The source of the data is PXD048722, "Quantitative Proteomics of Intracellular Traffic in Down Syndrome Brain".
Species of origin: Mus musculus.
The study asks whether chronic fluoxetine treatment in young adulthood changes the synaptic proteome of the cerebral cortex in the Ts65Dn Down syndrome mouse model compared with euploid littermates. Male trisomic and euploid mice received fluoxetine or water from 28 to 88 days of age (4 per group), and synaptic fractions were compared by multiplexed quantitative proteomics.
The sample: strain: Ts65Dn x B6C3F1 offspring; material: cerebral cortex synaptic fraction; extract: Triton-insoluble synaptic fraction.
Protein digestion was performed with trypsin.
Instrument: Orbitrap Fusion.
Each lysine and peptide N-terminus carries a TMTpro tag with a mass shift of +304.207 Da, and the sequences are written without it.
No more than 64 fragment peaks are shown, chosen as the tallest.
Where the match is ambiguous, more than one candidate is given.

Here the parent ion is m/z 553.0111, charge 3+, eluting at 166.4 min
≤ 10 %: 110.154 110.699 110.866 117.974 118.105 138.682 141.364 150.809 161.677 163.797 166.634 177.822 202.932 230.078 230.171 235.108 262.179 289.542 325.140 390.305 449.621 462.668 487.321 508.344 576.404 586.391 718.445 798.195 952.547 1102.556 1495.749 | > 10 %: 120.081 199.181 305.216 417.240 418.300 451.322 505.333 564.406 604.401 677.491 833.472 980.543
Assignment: ISVNDFIIK, 99%
Modifications: only the fixed ones | Chemical formula: C65[13C]14H131N13[15N]4O20 | Error: +0.4 ppm | Matched intensity: 81% | Backbone bonds with an ion: 8 of 8 | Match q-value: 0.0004 | Protein match: Dihydrolipoyllysine-residue acetyltransferase component of pyruvate dehydrogenase complex, mitochondrial (Dlat, Q8BMF4) | Location: 469-477 | Neutral mass: 1656.011 Da
Fragment assignments:
120.081: immonium F
230.078: internal ND
305.216: intact tag
390.305: a1
418.300: b1
451.322: y1
487.321: b2-H2O
505.333: b2
564.406: y2
576.404: a3
586.391: b3-H2O
604.401: b3
677.491: y3
718.445: b4
833.472: b5
952.547: a6
980.543: b6